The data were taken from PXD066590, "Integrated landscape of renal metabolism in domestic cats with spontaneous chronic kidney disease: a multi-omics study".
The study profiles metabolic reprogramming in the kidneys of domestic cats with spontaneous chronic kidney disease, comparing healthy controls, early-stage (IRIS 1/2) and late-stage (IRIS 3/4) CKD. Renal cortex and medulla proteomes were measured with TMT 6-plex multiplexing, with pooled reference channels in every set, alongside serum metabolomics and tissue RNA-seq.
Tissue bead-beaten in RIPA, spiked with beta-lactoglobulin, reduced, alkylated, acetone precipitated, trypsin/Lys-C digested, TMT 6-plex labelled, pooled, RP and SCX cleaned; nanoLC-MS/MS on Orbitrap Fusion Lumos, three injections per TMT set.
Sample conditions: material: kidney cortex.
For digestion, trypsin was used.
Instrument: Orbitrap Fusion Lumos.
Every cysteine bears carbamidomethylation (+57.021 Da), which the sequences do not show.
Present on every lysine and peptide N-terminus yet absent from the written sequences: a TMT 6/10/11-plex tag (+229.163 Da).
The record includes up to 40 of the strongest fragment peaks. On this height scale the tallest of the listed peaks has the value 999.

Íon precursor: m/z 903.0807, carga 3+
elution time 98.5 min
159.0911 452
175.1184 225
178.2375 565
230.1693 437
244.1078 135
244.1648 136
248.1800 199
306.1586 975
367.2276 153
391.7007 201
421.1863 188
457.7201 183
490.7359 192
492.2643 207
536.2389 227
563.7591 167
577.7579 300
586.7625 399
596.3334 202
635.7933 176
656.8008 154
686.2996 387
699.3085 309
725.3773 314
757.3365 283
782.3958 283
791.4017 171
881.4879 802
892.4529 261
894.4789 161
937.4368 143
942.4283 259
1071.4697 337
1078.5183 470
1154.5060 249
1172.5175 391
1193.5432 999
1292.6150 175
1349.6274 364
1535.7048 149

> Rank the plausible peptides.
HTQEGCETWGVN[Deamidated]GETGTLVDMR
Estimated confidence: 99%

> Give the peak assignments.
imm. W 159.0911
y1 175.1184
intact tag 230.1693
int WG 244.1078
y2 306.1586
b1 367.2276
b5++ 391.7007
y3 421.1863
b7++ 536.2389
b8-H2O++ 577.7579
b8++ 586.7625
b3 596.3334
b10-H2O++ 699.3085
b4 725.3773
b5 782.3958
y7 791.4017
y8 892.4529
b6 942.4283
b7 1071.4697
y10 1078.5183
b8-H2O 1154.5060
b8 1172.5175
y11 1193.5432
y12 1292.6150
y13 1349.6274
y14 1535.7048

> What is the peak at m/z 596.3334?
m/z 596.3334 is due to b3, that is, the first 3 residues (HTQ), charge 1+.

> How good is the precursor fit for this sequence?
The m/z should be 903.0812 in theory, so the error is -0.5 ppm.

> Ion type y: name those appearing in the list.
y1, y2, y3, y7, y8, y10, y11, y12, y13 and y14.

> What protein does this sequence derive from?
T-complex protein 1 subunit gamma (CCT3, A0ABI7XF76), residues 470 to 491.